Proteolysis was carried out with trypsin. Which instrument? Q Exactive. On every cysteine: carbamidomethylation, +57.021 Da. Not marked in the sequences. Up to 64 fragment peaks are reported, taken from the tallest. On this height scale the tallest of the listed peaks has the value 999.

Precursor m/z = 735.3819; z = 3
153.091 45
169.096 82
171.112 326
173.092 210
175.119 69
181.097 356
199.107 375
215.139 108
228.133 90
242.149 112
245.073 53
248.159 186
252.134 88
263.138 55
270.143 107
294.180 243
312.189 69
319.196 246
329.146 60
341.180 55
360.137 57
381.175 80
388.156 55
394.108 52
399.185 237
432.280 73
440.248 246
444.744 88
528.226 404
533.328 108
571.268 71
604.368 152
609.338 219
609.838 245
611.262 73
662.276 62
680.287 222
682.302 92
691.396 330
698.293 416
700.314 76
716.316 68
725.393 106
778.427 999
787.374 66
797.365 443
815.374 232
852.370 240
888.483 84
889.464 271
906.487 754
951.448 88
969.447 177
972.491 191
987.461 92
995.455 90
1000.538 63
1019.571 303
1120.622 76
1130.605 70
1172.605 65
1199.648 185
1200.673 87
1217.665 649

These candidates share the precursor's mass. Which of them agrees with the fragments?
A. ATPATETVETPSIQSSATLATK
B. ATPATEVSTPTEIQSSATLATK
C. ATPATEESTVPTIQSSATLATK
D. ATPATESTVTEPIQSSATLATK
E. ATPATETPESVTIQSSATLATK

Pick C, ATPATEESTVPTIQSSATLATK. The counts of b and y ions that match are 13 for A, 13 for B, 18 for C, 13 for D and 14 for E.

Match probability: 0.99
Peak identities: [(248.159, "y2"), (319.196, "y3"), (432.280, "y4"), (533.328, "y5"), (604.368, "y6"), (691.396, "y7"), (778.427, "y8"), (906.487, "y9"), (1019.571, "y10"), (1120.622, "y11"), (1217.665, "y12"), (609.338, "y12++"), (173.092, "b2"), (270.143, "b3"), (341.180, "b4"), (571.268, "b6"), (700.314, "b7"), (987.461, "b10"), (888.483, "y9-H2O"), (889.464, "y9-NH3"), (444.744, "y9-H2O++"), (252.134, "b3-H2O"), (682.302, "b7-H2O"), (969.447, "b10-H2O"), (242.149, "a3"), (169.096, "internal PA"), (171.112, "internal TP-CO"), (181.097, "internal TP-H2O"), (199.107, "internal TP"), (215.139, "internal TI"), (294.180, "internal PTI-H2O"), (312.189, "internal PTI"), (360.137, "internal TEE"), (399.185, "internal PATE"), (440.248, "internal PTIQ"), (528.226, "internal PATEE"), (609.838, "y12++ M+1")]